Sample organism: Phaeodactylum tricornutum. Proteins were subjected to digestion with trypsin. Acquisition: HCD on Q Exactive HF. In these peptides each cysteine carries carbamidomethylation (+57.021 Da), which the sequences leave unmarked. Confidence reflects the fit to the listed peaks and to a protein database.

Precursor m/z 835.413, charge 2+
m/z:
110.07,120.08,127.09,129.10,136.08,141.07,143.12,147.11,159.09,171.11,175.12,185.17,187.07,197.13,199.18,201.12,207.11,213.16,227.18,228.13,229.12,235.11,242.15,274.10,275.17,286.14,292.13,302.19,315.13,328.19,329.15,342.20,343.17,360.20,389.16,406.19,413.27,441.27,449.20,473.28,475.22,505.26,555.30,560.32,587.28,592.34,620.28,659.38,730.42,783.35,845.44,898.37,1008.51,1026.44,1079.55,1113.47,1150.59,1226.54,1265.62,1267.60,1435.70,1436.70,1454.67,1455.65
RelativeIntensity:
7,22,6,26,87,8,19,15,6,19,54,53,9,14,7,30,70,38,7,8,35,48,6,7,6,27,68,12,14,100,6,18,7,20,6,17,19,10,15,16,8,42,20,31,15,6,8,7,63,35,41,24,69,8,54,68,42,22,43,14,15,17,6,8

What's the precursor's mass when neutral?
Result 1668.811 Da; calc: (m/z − 1.00728) × 2.

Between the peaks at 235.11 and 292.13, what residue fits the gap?
The two peaks differ by 57.02; this matches glycine (G), residue mass 57.02.

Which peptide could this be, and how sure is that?
AYGLDAAYDAVSLGQR [0.99]

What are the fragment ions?
ion	m/z
y1+	175.12
y3+	360.20
y4+	473.28
y5+	560.32
y6+	659.38
y7+	730.42
y8+	845.44
y9+	1008.51
y10+	1079.55
y11+	1150.59
y12+	1265.62
y14+	1435.70
b2+	235.11
b3+	292.13
y3-NH3+	343.17
a2+	207.11
int GL-CO	143.12
int GL	171.11
int DA	187.07
int SL	201.12
int LD	229.12
int GLD	286.14
int YGLD	449.20
imm. Y	136.08
y14+ 13C	1436.70

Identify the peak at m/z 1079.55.
It is y10+ at m/z 1079.55: the last 10 residues (AYDAVSLGQR), charge 1+.

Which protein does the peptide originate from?
Thioredoxin domain-containing protein (PHATRDRAFT_38534, B7G651), residues 149 to 164.